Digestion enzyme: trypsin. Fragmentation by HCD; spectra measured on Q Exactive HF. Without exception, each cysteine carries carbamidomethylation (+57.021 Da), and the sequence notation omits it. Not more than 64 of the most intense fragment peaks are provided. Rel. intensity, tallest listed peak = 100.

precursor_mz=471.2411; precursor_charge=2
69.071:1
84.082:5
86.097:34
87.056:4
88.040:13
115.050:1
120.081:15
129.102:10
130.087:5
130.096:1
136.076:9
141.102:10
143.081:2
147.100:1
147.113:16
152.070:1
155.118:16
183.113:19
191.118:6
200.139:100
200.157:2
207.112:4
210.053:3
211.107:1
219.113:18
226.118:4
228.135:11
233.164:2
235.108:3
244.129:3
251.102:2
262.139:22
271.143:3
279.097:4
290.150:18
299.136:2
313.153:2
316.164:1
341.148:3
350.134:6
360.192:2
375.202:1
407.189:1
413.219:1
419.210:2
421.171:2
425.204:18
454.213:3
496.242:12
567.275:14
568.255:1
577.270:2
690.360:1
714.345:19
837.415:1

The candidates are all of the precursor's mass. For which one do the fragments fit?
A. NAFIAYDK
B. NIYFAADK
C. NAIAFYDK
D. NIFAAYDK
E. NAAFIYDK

Option: D; peptide: NIFAAYDK. Looking at matched b and y ions, we get 4 for A, 4 for B, 3 for C, 8 for D and 3 for E.

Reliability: 0.99
Labelled peaks:
* 200.139 = a2
* 86.097 = imm(L/I)
* 262.139 = y2
* 714.345 = y6
* 219.113 = int FA
* 425.204 = y3
* 290.150 = int FAA
* 147.113 = y1
* 120.081 = imm(F)
* 567.275 = y5
* 88.040 = imm(D)
* 496.242 = y4
* 228.135 = b2
* 129.102 = y1-18
* 136.076 = imm(Y)
* 191.118 = int FA-28
* 350.134 = int AYD
* 130.087 = y1-17
* 84.082 = imm(K-17)
* 87.056 = a1
* 279.097 = int YD
* 207.112 = int AY-28
* 235.108 = int AY
* 244.129 = y2-18
* 421.171 = int AAYD
* 143.081 = int AA
* 251.102 = int YD-28
* 211.107 = b2-17
* 407.189 = y3-18
* 375.202 = b3